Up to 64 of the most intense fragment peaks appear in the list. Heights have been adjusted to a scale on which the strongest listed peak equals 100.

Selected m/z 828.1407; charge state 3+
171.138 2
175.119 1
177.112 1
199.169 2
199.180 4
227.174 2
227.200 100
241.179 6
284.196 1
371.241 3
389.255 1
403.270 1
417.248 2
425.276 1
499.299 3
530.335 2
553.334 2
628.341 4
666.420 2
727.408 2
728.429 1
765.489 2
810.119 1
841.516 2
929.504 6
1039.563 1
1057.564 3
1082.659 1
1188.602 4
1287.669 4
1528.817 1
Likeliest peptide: IIGFVPTILQIVMQTTVEQPVR, 99%
Mods: none
Elemental formula: C114H192N28O31S
Precursor error: -1.1 ppm
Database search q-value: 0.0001
Protein's organism: Drosophila melanogaster
Assigned peaks:
- 175.119: y1
- 199.180: a2
- 227.174: b2
- 284.196: b3
- 371.241: y3
- 417.248: int IGFV
- 425.276: int PTIL
- 499.299: y4
- 530.335: b5
- 553.334: int PTILQ
- 628.341: y5
- 666.420: int PTILQI
- 727.408: y6
- 728.429: b7
- 841.516: b8
- 929.504: y8
- 1057.564: y9
- 1082.659: b10
- 1188.602: y10
- 1287.669: y11
- 1528.817: y13

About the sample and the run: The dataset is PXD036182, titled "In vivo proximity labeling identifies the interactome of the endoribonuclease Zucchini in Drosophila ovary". Sample species: Drosophila melanogaster. Sample details: material: ovary; genotype: transgenic Zucchini-TurboID; treatment: bait: Zucchini-TurboID; extract: streptavidin-enriched biotinylated peptides. The enzyme used for digestion was trypsin. MS/MS on Orbitrap Eclipse, fragmentation by HCD.